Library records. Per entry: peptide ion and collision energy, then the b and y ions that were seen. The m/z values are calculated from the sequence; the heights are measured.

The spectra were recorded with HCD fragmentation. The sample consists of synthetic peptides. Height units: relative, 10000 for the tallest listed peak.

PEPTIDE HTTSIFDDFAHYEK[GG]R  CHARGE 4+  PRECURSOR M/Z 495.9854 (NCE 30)
x:175.119 | RelativeIntensity:400 | ion:y1
x:239.114 | RelativeIntensity:1100 | ion:b2
x:340.162 | RelativeIntensity:300 | ion:b3
x:417.257 | RelativeIntensity:1000 | ion:y2
x:423.714 | RelativeIntensity:1899 | ion:y5 2+
x:427.194 | RelativeIntensity:3799 | ion:b4
x:459.233 | RelativeIntensity:1100 | ion:y6 2+
x:481.221 | RelativeIntensity:600 | ion:y10 3+
x:532.767 | RelativeIntensity:2000 | ion:y7 2+
x:540.278 | RelativeIntensity:2800 | ion:b5
x:546.299 | RelativeIntensity:900 | ion:y3
x:590.281 | RelativeIntensity:3799 | ion:y8 2+
x:647.794 | RelativeIntensity:10000 | ion:y9 2+
x:687.346 | RelativeIntensity:200 | ion:b6
x:709.363 | RelativeIntensity:2500 | ion:y4
x:721.328 | RelativeIntensity:6401 | ion:y10 2+
x:777.870 | RelativeIntensity:100 | ion:y11 2+
x:846.422 | RelativeIntensity:1801 | ion:y5
x:917.459 | RelativeIntensity:700 | ion:y6
x:1064.527 | RelativeIntensity:100 | ion:y7

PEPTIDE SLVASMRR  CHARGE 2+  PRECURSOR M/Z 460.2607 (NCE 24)
x:175.119 | RelativeIntensity:9800 | ion:y1
x:201.123 | RelativeIntensity:10000 | ion:b2
x:275.150 | RelativeIntensity:300 | ion:y4 2+
x:300.192 | RelativeIntensity:3401 | ion:b3
x:310.668 | RelativeIntensity:1400 | ion:y5 2+
x:331.220 | RelativeIntensity:300 | ion:y2
x:360.203 | RelativeIntensity:6802 | ion:y6 2+
x:371.229 | RelativeIntensity:800 | ion:b4
x:416.745 | RelativeIntensity:1500 | ion:y7 2+
x:462.261 | RelativeIntensity:1000 | ion:y3
x:549.293 | RelativeIntensity:2500 | ion:y4
x:620.330 | RelativeIntensity:6401 | ion:y5
x:719.398 | RelativeIntensity:4800 | ion:y6
x:745.403 | RelativeIntensity:4700 | ion:b7

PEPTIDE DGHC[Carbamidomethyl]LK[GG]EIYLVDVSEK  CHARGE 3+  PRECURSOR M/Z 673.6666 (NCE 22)
x:147.113 | RelativeIntensity:400 | ion:y1
x:276.155 | RelativeIntensity:300 | ion:y2
x:310.115 | RelativeIntensity:500 | ion:b3
x:363.187 | RelativeIntensity:1000 | ion:y3
x:395.221 | RelativeIntensity:300 | ion:y7 2+
x:413.187 | RelativeIntensity:1400 | ion:b6 2+
x:462.256 | RelativeIntensity:1400 | ion:y4
x:470.145 | RelativeIntensity:500 | ion:b4
x:476.753 | RelativeIntensity:1100 | ion:y8 2+
x:477.709 | RelativeIntensity:3501 | ion:b7 2+
x:533.295 | RelativeIntensity:500 | ion:y9 2+
x:534.251 | RelativeIntensity:8198 | ion:b8 2+
x:577.283 | RelativeIntensity:3799 | ion:y5
x:583.229 | RelativeIntensity:1500 | ion:b5
x:615.782 | RelativeIntensity:6099 | ion:b9 2+
x:672.324 | RelativeIntensity:5000 | ion:b10 2+
x:676.351 | RelativeIntensity:8999 | ion:y6
x:718.885 | RelativeIntensity:500 | ion:y11 2+
x:721.858 | RelativeIntensity:1200 | ion:b11 2+
x:775.427 | RelativeIntensity:200 | ion:y12 2+
x:779.372 | RelativeIntensity:500 | ion:b12 2+
x:789.435 | RelativeIntensity:8101 | ion:y7
x:825.367 | RelativeIntensity:900 | ion:b6
x:828.906 | RelativeIntensity:300 | ion:b13 2+
x:855.443 | RelativeIntensity:400 | ion:y13 2+
x:952.499 | RelativeIntensity:10000 | ion:y8
x:1065.583 | RelativeIntensity:1400 | ion:y9
x:1067.494 | RelativeIntensity:1400 | ion:b8
x:1194.625 | RelativeIntensity:700 | ion:y10
x:1230.557 | RelativeIntensity:300 | ion:b9

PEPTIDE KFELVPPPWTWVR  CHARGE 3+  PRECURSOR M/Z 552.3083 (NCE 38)
x:175.119 | RelativeIntensity:1300 | ion:y1
x:274.187 | RelativeIntensity:400 | ion:y2
x:276.171 | RelativeIntensity:400 | ion:b2
x:309.186 | RelativeIntensity:200 | ion:b5 2+
x:357.713 | RelativeIntensity:600 | ion:b6 2+
x:405.213 | RelativeIntensity:700 | ion:b3
x:422.727 | RelativeIntensity:1400 | ion:y6 2+
x:460.267 | RelativeIntensity:1000 | ion:y3
x:471.253 | RelativeIntensity:3501 | ion:y7 2+
x:518.297 | RelativeIntensity:2000 | ion:b4
x:519.780 | RelativeIntensity:600 | ion:y8 2+
x:561.314 | RelativeIntensity:3201 | ion:y4
x:617.366 | RelativeIntensity:10000 | ion:b5
x:714.419 | RelativeIntensity:1300 | ion:b6
x:747.394 | RelativeIntensity:2800 | ion:y5
x:844.446 | RelativeIntensity:8198 | ion:y6
x:941.499 | RelativeIntensity:2500 | ion:y7
x:1038.552 | RelativeIntensity:400 | ion:y8

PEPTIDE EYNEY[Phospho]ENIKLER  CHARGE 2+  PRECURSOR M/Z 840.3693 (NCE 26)
x:175.119 | RelativeIntensity:1600 | ion:y1
x:293.113 | RelativeIntensity:600 | ion:b2
x:304.162 | RelativeIntensity:2000 | ion:y2
x:407.156 | RelativeIntensity:700 | ion:b3
x:417.246 | RelativeIntensity:3899 | ion:y3
x:545.341 | RelativeIntensity:5298 | ion:y4
x:572.774 | RelativeIntensity:700 | ion:y8 2+
x:637.295 | RelativeIntensity:700 | ion:y9 2+
x:658.425 | RelativeIntensity:700 | ion:y5
x:694.316 | RelativeIntensity:10000 | ion:y10 2+
x:772.468 | RelativeIntensity:2700 | ion:y6
x:775.848 | RelativeIntensity:2300 | ion:y11 2+
x:901.510 | RelativeIntensity:2000 | ion:y7
x:1022.314 | RelativeIntensity:600 | ion:b7
x:1135.398 | RelativeIntensity:800 | ion:b8
x:1144.540 | RelativeIntensity:3799 | ion:y8
x:1273.582 | RelativeIntensity:1600 | ion:y9
x:1505.620 | RelativeIntensity:800 | ion:b11

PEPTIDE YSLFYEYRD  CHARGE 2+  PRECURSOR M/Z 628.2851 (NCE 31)
x:251.103 | RelativeIntensity:3899 | ion:b2
x:290.146 | RelativeIntensity:500 | ion:y2
x:364.187 | RelativeIntensity:800 | ion:b3
x:373.161 | RelativeIntensity:200 | ion:y5 2+
x:446.695 | RelativeIntensity:200 | ion:y6 2+
x:453.209 | RelativeIntensity:3301 | ion:y3
x:511.255 | RelativeIntensity:300 | ion:b4
x:582.252 | RelativeIntensity:3101 | ion:y4
x:745.315 | RelativeIntensity:10000 | ion:y5
x:892.384 | RelativeIntensity:9800 | ion:y6
x:1005.468 | RelativeIntensity:4399 | ion:y7
x:1092.500 | RelativeIntensity:3201 | ion:y8

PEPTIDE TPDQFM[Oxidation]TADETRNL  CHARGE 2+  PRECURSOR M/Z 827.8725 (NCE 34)
x:199.108 | RelativeIntensity:3501 | ion:b2
x:246.145 | RelativeIntensity:500 | ion:y2
x:314.135 | RelativeIntensity:5098 | ion:b3
x:402.246 | RelativeIntensity:1300 | ion:y3
x:442.193 | RelativeIntensity:4900 | ion:b4
x:460.228 | RelativeIntensity:1100 | ion:y8 2+
x:503.294 | RelativeIntensity:6099 | ion:y4
x:589.262 | RelativeIntensity:1600 | ion:b5
x:632.336 | RelativeIntensity:6699 | ion:y5
x:671.309 | RelativeIntensity:200 | ion:y11 2+
x:705.304 | RelativeIntensity:800 | ion:b12 2+
x:736.297 | RelativeIntensity:500 | ion:b6
x:747.363 | RelativeIntensity:4800 | ion:y6
x:762.325 | RelativeIntensity:300 | ion:b13 2+
x:777.349 | RelativeIntensity:1899 | ion:y13 2+
x:818.400 | RelativeIntensity:7002 | ion:y7
x:919.448 | RelativeIntensity:10000 | ion:y8
x:1023.409 | RelativeIntensity:300 | ion:b9
x:1066.483 | RelativeIntensity:3799 | ion:y9
x:1213.552 | RelativeIntensity:3101 | ion:y10
x:1341.610 | RelativeIntensity:800 | ion:y11
x:1456.637 | RelativeIntensity:1500 | ion:y12

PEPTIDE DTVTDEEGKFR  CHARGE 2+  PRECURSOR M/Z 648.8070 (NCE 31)
x:175.119 | RelativeIntensity:900 | ion:y1
x:217.082 | RelativeIntensity:3999 | ion:b2
x:316.150 | RelativeIntensity:1000 | ion:b3
x:322.187 | RelativeIntensity:1000 | ion:y2
x:383.198 | RelativeIntensity:300 | ion:y6 2+
x:417.198 | RelativeIntensity:1000 | ion:b4
x:440.712 | RelativeIntensity:700 | ion:y7 2+
x:450.282 | RelativeIntensity:300 | ion:y3
x:491.235 | RelativeIntensity:3999 | ion:y8 2+
x:507.304 | RelativeIntensity:1899 | ion:y4
x:540.770 | RelativeIntensity:3701 | ion:y9 2+
x:591.293 | RelativeIntensity:1300 | ion:y10 2+
x:636.346 | RelativeIntensity:2100 | ion:y5
x:661.268 | RelativeIntensity:200 | ion:b6
x:765.389 | RelativeIntensity:2600 | ion:y6
x:880.416 | RelativeIntensity:4500 | ion:y7
x:981.464 | RelativeIntensity:10000 | ion:y8
x:1080.532 | RelativeIntensity:1801 | ion:y9

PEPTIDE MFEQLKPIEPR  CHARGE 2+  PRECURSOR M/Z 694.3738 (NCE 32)
x:175.119 | RelativeIntensity:600 | ion:y1
x:272.172 | RelativeIntensity:7300 | ion:y2
x:279.116 | RelativeIntensity:2400 | ion:b2
x:401.214 | RelativeIntensity:300 | ion:y3
x:408.159 | RelativeIntensity:1700 | ion:b3
x:490.798 | RelativeIntensity:400 | ion:y8 2+
x:514.298 | RelativeIntensity:200 | ion:y4
x:536.217 | RelativeIntensity:1899 | ion:b4
x:555.319 | RelativeIntensity:1100 | ion:y9 2+
x:611.351 | RelativeIntensity:10000 | ion:y5
x:628.854 | RelativeIntensity:1100 | ion:y10 2+
x:649.301 | RelativeIntensity:1100 | ion:b5
x:739.446 | RelativeIntensity:3899 | ion:y6
x:777.396 | RelativeIntensity:100 | ion:b6
x:852.530 | RelativeIntensity:2300 | ion:y7
x:980.589 | RelativeIntensity:1100 | ion:y8
x:1109.631 | RelativeIntensity:1000 | ion:y9
x:1116.576 | RelativeIntensity:600 | ion:b9
x:1256.700 | RelativeIntensity:200 | ion:y10

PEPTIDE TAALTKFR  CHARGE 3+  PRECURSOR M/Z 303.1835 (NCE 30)
x:173.092 | RelativeIntensity:1000 | ion:b2
x:175.119 | RelativeIntensity:3701 | ion:y1
x:225.645 | RelativeIntensity:200 | ion:y3 2+
x:244.129 | RelativeIntensity:200 | ion:b3
x:276.169 | RelativeIntensity:1400 | ion:y4 2+
x:322.187 | RelativeIntensity:3101 | ion:y2
x:332.711 | RelativeIntensity:2000 | ion:y5 2+
x:368.229 | RelativeIntensity:1600 | ion:y6 2+
x:403.748 | RelativeIntensity:500 | ion:y7 2+
x:450.282 | RelativeIntensity:3601 | ion:y3
x:551.330 | RelativeIntensity:10000 | ion:y4
x:664.414 | RelativeIntensity:3601 | ion:y5
x:735.451 | RelativeIntensity:700 | ion:y6

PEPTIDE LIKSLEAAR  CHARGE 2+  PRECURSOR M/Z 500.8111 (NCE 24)
x:175.119 | RelativeIntensity:200 | ion:y1
x:227.175 | RelativeIntensity:1500 | ion:b2
x:317.193 | RelativeIntensity:400 | ion:y3
x:355.270 | RelativeIntensity:300 | ion:b3
x:387.727 | RelativeIntensity:10000 | ion:y7 2+
x:442.302 | RelativeIntensity:400 | ion:b4
x:444.269 | RelativeIntensity:1500 | ion:y8 2+
x:446.236 | RelativeIntensity:800 | ion:y4
x:555.386 | RelativeIntensity:200 | ion:b5
x:559.320 | RelativeIntensity:1100 | ion:y5
x:646.352 | RelativeIntensity:5698 | ion:y6
x:684.429 | RelativeIntensity:200 | ion:b6
x:774.447 | RelativeIntensity:5298 | ion:y7
x:826.503 | RelativeIntensity:100 | ion:b8
x:887.531 | RelativeIntensity:200 | ion:y8

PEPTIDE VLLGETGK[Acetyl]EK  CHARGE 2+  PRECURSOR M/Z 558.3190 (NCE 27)
x:147.113 | RelativeIntensity:100 | ion:y1
x:213.160 | RelativeIntensity:7300 | ion:b2
x:276.155 | RelativeIntensity:100 | ion:y2
x:326.244 | RelativeIntensity:800 | ion:b3
x:383.265 | RelativeIntensity:200 | ion:b4
x:446.261 | RelativeIntensity:100 | ion:y3
x:452.243 | RelativeIntensity:3401 | ion:y8 2+
x:503.282 | RelativeIntensity:800 | ion:y4
x:508.785 | RelativeIntensity:800 | ion:y9 2+
x:512.308 | RelativeIntensity:200 | ion:b5
x:604.330 | RelativeIntensity:1600 | ion:y5
x:733.373 | RelativeIntensity:1100 | ion:y6
x:790.394 | RelativeIntensity:7700 | ion:y7
x:903.478 | RelativeIntensity:10000 | ion:y8
x:1016.562 | RelativeIntensity:600 | ion:y9